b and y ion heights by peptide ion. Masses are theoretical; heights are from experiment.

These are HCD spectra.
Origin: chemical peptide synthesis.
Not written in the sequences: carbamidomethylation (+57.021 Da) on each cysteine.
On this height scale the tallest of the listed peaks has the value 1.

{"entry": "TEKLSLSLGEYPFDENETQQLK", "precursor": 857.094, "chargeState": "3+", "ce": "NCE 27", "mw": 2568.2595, "masses": [147.113, 231.098, 260.197, 359.193, 388.255, 465.269, 472.277, 516.314, 529.790, 559.309, 611.322, 617.362, 672.393, 674.823, 746.404, 756.354, 759.425, 860.447, 872.509, 929.530, 989.490, 1058.573, 1104.517, 1221.636, 1251.585, 1348.638, 1511.701], "heights": [0.07, 0.03, 0.04, 0.03, 0.06, 0.02, 0.05, 0.05, 0.11, 0.03, 0.05, 0.13, 0.06, 1.00, 0.06, 0.19, 0.05, 0.12, 0.09, 0.07, 0.11, 0.28, 0.19, 0.25, 0.12, 0.58, 0.03], "annotation": ["y1", "b2", "y2", "b3", "y3", "b9++", "b4", "y4", "b10++", "b5", "b11++", "y5", "b6", "y11++", "y6", "y12++", "b7", "y7", "b8", "b9", "y8", "b10", "y9", "b11", "y10", "y11", "y12"]}

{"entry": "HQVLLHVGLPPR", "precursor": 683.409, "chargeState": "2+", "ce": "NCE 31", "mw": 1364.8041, "masses": [175.119, 266.125, 365.193, 369.224, 539.330, 591.361, 638.398, 775.457, 888.541, 1001.625, 1100.694, 1228.752], "heights": [1.00, 0.76, 0.25, 0.54, 0.29, 0.27, 0.26, 0.54, 0.39, 0.53, 0.99, 0.31], "annotation": ["y1", "b2", "b3", "y3", "y5", "b5", "y6", "y7", "y8", "y9", "y10", "y11"]}

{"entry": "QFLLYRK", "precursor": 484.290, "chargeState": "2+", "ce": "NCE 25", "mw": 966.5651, "masses": [147.113, 276.134, 290.184, 303.214, 346.726, 389.218, 411.237, 420.261, 466.277, 579.361, 692.445, 821.467, 839.514], "heights": [0.08, 0.25, 0.07, 0.11, 0.20, 0.17, 0.50, 0.10, 0.71, 0.72, 1.00, 0.03, 0.17], "annotation": ["y1", "b2", "y4++", "y2", "y5++", "b3", "b6++", "y6++", "y3", "y4", "y5", "b6", "y6"]}

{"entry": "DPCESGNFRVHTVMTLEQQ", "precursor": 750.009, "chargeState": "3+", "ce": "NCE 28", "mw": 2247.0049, "masses": [147.076, 213.087, 275.135, 373.118, 502.160, 618.309, 700.804, 815.859, 866.383, 922.925, 987.446, 1051.475], "heights": [1.00, 0.08, 0.12, 0.07, 0.04, 0.05, 0.14, 0.19, 0.21, 0.10, 0.30, 0.11], "annotation": ["y1", "b2", "y2", "b3", "b4", "y5", "b12++", "b14++", "b15++", "b16++", "b17++", "b18++"]}

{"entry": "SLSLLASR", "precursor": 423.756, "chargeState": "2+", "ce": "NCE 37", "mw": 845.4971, "masses": [175.119, 201.123, 223.640, 262.151, 288.155, 333.188, 401.239, 446.272, 559.356, 646.388, 759.472], "heights": [0.25, 0.53, 0.01, 0.09, 0.09, 0.29, 0.01, 0.52, 0.21, 1.00, 0.01], "annotation": ["y1", "b2", "y4++", "y2", "b3", "y3", "b4", "y4", "y5", "y6", "y7"]}

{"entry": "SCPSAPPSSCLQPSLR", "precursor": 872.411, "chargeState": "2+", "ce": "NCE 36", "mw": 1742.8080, "masses": [175.119, 248.070, 345.123, 432.155, 472.288, 572.793, 600.346, 621.319, 713.430, 873.461, 960.493, 1047.525, 1144.578, 1241.631, 1312.668, 1399.700, 1496.753], "heights": [0.05, 0.32, 0.02, 0.01, 0.22, 0.15, 0.07, 0.84, 0.05, 0.06, 0.09, 0.13, 0.35, 1.00, 0.06, 0.03, 0.06], "annotation": ["y1", "b2", "b3", "b4", "y4", "y10++", "y5", "y11++", "y6", "y7", "y8", "y9", "y10", "y11", "y12", "y13", "y14"]}

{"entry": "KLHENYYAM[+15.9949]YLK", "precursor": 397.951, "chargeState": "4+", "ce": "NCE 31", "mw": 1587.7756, "masses": [147.113, 242.186, 260.197, 311.669, 379.245, 393.201, 423.260, 474.732, 508.288, 510.251, 570.296, 622.331, 641.333, 785.394], "heights": [1.00, 0.16, 0.56, 0.20, 0.05, 0.51, 0.83, 0.56, 0.08, 0.25, 0.35, 0.15, 0.15, 0.33], "annotation": ["y1", "b2", "y2", "b5++", "b3", "b6++", "y3", "b7++", "b4", "b8++", "y4", "b5", "y5", "b6"]}

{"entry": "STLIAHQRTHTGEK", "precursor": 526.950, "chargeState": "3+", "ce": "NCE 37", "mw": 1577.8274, "masses": [147.113, 189.087, 276.155, 302.171, 333.177, 434.225, 478.749, 547.279, 582.797, 639.339, 672.331, 695.881, 828.432, 956.491, 1093.550], "heights": [0.78, 0.36, 0.16, 0.13, 0.25, 0.32, 0.17, 0.67, 1.00, 0.84, 0.09, 0.51, 0.10, 0.22, 0.09], "annotation": ["y1", "b2", "y2", "b3", "y3", "y4", "y8++", "y9++", "y10++", "y11++", "y6", "y12++", "y7", "y8", "y9"]}

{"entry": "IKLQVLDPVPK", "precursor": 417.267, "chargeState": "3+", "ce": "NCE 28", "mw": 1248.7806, "masses": [147.113, 220.647, 242.186, 244.166, 278.160, 291.702, 334.703, 343.234, 348.244, 355.270, 405.758, 440.287, 454.284, 483.329, 555.314, 568.856, 582.397, 668.398, 695.481, 767.466, 810.508, 895.525, 907.561, 1008.609], "heights": [0.05, 0.20, 0.05, 1.00, 0.03, 0.04, 0.01, 0.05, 0.01, 0.02, 0.03, 0.60, 0.01, 0.10, 0.27, 0.11, 0.25, 0.13, 0.02, 0.05, 0.06, 0.01, 0.01, 0.01], "annotation": ["y1", "y4++", "b2", "y2", "y5++", "b5++", "y6++", "y3", "b6++", "b3", "b7++", "y4", "b8++", "b4", "y5", "y10++", "b5", "y6", "b6", "y7", "b7", "y8", "b8", "y9"]}

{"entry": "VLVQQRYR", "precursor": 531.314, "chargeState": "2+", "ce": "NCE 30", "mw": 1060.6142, "masses": [175.119, 213.160, 312.228, 338.182, 375.704, 425.238, 440.287, 481.780, 622.342, 724.446, 750.401, 849.469, 887.510], "heights": [0.80, 1.00, 0.13, 0.19, 0.13, 0.45, 0.05, 0.42, 0.12, 0.23, 0.23, 0.29, 0.26], "annotation": ["y1", "b2", "b3", "y2", "y5++", "y6++", "b4", "y7++", "y4", "b6", "y5", "y6", "b7"]}

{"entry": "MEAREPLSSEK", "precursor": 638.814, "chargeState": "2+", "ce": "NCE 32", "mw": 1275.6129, "masses": [147.113, 261.090, 276.155, 332.127, 357.666, 363.187, 414.208, 450.219, 457.724, 473.254, 488.229, 501.240, 508.772, 563.304, 573.293, 617.271, 660.356, 714.324, 789.399, 827.408, 914.440, 1001.472, 1016.537, 1130.515, 1145.580], "heights": [0.59, 0.16, 0.21, 0.02, 0.04, 0.34, 0.07, 0.30, 0.04, 0.02, 0.11, 0.01, 1.00, 0.02, 0.08, 0.30, 0.25, 0.04, 0.08, 0.45, 0.36, 0.36, 0.14, 0.70, 0.07], "annotation": ["y1", "b2", "y2", "b3", "b6++", "y3", "b7++", "y4", "b8++", "y8++", "b4", "b9++", "y9++", "y5", "y10++", "b5", "y6", "b6", "y7", "b7", "b8", "b9", "y9", "b10", "y10"]}

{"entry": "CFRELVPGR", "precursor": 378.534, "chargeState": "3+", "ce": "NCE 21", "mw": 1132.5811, "masses": [165.100, 175.119, 232.140, 297.129, 329.193, 353.671, 403.205, 413.748, 428.262, 487.283, 593.250, 706.334, 805.403], "heights": [0.26, 0.09, 0.04, 0.04, 1.00, 0.23, 0.04, 0.03, 0.05, 0.10, 0.08, 0.56, 0.10], "annotation": ["y3++", "y1", "y2", "b4++", "y3", "b5++", "b6++", "y7++", "y4", "y8++", "b4", "b5", "b6"]}